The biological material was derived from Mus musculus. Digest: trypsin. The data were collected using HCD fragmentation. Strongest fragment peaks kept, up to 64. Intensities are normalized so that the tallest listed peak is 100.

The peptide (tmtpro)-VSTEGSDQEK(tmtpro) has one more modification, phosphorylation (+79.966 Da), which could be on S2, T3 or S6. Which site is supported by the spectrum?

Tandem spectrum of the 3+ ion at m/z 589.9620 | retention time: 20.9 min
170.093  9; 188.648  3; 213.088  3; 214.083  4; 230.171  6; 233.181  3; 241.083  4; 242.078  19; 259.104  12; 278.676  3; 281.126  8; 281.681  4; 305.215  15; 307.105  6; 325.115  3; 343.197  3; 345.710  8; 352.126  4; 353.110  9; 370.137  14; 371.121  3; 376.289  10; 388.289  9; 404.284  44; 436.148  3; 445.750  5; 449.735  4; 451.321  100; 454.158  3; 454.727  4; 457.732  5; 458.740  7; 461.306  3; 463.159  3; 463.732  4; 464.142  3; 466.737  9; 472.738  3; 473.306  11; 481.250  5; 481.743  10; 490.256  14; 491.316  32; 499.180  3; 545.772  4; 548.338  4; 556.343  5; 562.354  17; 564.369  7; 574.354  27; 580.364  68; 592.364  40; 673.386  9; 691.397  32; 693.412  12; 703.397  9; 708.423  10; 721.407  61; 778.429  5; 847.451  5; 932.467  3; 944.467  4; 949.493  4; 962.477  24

The site turns out to be S6: (tmtpro)-VSTEGS(ph)DQEK(tmtpro). Checked against b(3) at 592.364, b(4) at 721.407 and b(5) at 778.429: S6 fits, no fit for T3. Judged by b(2) at 491.316, b(3) at 592.364 and b(4) at 721.407, the fit is to S6 and not to S2.

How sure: high, 99%
Marked peaks: [(281.681, "y(2)-H2O++"), (305.215, "cleaved tag"), (345.710, "y(3)-H2O++"), (376.289, "a(1)"), (404.284, "b(1)"), (451.321, "y(1)"), (473.306, "b(2)-H2O"), (491.316, "b(2)"), (562.354, "y(2)-H2O"), (564.369, "a(3)"), (574.354, "b(3)-H2O"), (580.364, "y(2)"), (592.364, "b(3)"), (691.397, "y(3)-NH3"), (693.412, "a(4)"), (703.397, "b(4)-H2O"), (708.423, "y(3)"), (721.407, "b(4)"), (778.429, "b(5)"), (847.451, "b(6)-H3PO4"), (949.493, "y(6)-H3PO4"), (962.477, "b(7)-H3PO4")]